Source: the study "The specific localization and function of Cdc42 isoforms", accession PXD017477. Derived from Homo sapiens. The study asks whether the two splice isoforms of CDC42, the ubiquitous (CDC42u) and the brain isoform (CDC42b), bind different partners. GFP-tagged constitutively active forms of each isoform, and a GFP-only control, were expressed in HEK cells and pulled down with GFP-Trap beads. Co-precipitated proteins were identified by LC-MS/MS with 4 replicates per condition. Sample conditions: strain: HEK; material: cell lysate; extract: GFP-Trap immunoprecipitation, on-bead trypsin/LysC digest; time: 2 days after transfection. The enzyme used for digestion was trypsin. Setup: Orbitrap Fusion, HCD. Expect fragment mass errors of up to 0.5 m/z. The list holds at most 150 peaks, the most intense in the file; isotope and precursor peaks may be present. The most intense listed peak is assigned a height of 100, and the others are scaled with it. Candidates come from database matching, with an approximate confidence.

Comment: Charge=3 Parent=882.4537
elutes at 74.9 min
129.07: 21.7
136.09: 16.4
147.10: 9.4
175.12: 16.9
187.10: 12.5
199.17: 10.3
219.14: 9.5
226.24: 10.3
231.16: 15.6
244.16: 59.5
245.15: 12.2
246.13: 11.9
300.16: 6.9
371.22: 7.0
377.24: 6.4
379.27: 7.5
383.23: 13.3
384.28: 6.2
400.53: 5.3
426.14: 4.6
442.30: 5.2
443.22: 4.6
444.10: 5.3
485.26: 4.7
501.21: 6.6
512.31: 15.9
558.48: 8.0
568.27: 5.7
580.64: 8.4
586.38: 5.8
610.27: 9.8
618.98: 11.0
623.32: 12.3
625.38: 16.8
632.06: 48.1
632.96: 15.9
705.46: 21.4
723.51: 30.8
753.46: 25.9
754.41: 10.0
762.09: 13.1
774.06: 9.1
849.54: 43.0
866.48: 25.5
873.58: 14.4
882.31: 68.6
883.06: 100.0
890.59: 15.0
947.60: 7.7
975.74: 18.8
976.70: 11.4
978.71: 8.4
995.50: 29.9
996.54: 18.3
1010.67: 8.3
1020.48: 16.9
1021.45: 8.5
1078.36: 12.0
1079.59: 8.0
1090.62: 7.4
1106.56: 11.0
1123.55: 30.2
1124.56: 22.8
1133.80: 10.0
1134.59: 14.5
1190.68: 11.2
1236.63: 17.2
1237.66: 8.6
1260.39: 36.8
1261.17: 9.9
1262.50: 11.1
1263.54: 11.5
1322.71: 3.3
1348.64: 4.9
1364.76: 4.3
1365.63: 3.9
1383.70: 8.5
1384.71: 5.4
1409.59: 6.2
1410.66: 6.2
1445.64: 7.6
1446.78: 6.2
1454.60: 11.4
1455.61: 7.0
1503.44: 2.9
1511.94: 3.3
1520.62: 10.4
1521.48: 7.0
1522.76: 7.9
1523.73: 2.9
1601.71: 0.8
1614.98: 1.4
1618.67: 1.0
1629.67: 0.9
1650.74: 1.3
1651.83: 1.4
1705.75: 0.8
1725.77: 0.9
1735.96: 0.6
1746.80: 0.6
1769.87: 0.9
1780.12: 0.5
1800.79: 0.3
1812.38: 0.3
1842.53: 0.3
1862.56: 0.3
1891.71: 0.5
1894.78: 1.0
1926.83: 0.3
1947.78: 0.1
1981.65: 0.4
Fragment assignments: 136.09 immonium Y, 175.12 y1, 246.13 y2, 377.24 y6(2+), 379.27 b3, 383.23 y3, 512.31 y4, 568.27 b9(2+), 618.98 y10(2+), 625.38 y5, 632.06 b10(2+), 705.46 b11(2+), 753.46 y6, 754.41 y6+i, 762.09 b12(2+), 866.48 y7, 890.59 b14(2+), 995.50 y8, 996.54 y8+i, 1106.56 y9-NH3 or a9, 1123.55 y9, 1124.56 y9+i, 1134.59 b9, 1190.68 y19(2+), 1236.63 y10, 1237.66 y10+i, 1262.50 b10, 1383.70 y11, 1384.71 y11+i, 1409.59 b11, 1410.66 b11+i, 1511.94 y12, 1522.76 b12, 1523.73 b12+i, 1650.74 b13, 1651.83 b13+i
Match: KHLNYTEFTQFLQELQLEHAR (prob. 99%)
Formula: C120H181N33O35
Precursor mass error: -0.2 ppm
Matched intensity: 38%
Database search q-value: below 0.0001
Protein: Electrogenic aspartate/glutamate antiporter SLC25A12, mitochondrial (SLC25A12, O75746)
Protein positions: 143-163
Order taken from the database: K1-H2, N4-T9